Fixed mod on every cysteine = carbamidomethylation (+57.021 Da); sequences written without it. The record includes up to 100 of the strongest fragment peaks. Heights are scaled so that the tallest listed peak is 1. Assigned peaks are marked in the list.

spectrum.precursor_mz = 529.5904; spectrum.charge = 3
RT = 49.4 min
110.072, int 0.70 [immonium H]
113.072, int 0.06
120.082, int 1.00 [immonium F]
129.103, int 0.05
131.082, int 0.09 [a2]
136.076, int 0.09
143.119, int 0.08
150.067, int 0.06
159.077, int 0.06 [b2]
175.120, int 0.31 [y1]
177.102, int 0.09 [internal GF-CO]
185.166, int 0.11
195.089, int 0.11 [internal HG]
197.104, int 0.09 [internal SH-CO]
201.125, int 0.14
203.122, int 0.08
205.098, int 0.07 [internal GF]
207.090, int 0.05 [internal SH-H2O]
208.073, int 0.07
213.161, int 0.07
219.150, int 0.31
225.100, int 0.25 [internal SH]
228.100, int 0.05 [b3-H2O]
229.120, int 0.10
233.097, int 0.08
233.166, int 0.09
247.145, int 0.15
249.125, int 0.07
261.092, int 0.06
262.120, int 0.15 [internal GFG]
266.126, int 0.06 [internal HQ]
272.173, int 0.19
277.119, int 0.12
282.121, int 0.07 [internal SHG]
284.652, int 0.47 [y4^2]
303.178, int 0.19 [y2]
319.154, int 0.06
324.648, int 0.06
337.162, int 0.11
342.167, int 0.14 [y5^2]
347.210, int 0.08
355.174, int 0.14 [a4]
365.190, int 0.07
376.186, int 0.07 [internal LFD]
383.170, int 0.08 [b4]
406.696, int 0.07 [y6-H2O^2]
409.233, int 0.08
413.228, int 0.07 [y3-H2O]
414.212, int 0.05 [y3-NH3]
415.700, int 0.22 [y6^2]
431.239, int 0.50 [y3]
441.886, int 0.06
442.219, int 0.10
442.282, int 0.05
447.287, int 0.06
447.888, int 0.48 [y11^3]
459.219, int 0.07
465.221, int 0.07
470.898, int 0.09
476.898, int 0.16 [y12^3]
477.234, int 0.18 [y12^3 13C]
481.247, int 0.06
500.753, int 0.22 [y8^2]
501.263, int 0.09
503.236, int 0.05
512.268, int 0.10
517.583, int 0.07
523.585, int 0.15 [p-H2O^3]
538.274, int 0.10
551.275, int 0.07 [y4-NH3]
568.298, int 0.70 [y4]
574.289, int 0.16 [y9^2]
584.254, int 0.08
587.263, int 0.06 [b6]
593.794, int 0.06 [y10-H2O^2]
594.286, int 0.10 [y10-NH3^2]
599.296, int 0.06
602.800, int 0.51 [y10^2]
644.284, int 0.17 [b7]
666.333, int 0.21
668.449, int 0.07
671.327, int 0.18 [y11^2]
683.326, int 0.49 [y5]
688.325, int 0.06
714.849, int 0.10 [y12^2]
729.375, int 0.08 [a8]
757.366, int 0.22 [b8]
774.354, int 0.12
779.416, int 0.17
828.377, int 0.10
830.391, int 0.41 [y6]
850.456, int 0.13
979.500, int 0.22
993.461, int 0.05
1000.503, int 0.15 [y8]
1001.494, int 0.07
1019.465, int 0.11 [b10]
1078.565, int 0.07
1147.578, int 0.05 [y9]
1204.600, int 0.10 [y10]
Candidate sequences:
1. GTSHGFGLFDHQQR: confident, 99%
Molecular formula: C69H99N23O21; Calculated mass: 1585.7386 Da; Error: +6.8 ppm; From protein: LLGL scribble cell polarity complex component 2 (LLGL2, Q6P1M3); Location: 606-619; Species: Homo sapiens; Measured neutral mass: 1585.749 Da; Stretches of unproven order: G1-T2

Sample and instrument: The origin of the sample is Homo sapiens. How were the ions fragmented? By HCD.